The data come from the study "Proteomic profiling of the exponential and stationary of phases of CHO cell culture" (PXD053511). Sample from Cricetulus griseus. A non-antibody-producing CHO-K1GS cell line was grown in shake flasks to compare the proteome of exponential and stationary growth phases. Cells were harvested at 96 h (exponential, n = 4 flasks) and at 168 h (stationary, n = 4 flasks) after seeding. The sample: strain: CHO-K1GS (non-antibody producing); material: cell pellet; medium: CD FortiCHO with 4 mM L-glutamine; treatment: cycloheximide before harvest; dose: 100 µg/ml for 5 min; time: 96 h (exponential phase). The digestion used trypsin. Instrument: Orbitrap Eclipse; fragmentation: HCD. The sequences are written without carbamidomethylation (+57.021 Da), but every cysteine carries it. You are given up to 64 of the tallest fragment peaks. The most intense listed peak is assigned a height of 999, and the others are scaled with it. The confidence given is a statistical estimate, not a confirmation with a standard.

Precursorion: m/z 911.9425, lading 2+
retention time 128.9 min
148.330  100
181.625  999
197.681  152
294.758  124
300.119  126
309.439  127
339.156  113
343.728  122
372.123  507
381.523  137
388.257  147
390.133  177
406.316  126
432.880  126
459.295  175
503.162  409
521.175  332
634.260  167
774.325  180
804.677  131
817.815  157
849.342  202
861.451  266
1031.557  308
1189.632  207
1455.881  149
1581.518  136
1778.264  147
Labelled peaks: y3 388.257, y4 459.295, y8 861.451, y10 1031.557, y12 1189.632, b3 390.133, b4 521.175, b5 634.260, b8 849.342, b3-18 372.123, b4-18 503.162, b7-18 774.325
Suggested sequence: (+42.01)-MESMLSAGIAMAEALQK (prob. 0.99)
Modifications: acetylation on the N-terminus; Elemental formula: C76H131N19O26S3; Theoretical neutral mass: 1821.8675 Da; Precursor mass error: +1.6 ppm; Intensity explained: 51%; Bond coverage: 8 of 16; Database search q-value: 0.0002; Protein match: Glucose-6-phosphatase (G6pc3, G3HLJ2); Protein's organism: Cricetulus griseus; Residues whose order the peaks leave open: M1-S3, S6-A7, A10-E13, L15-K17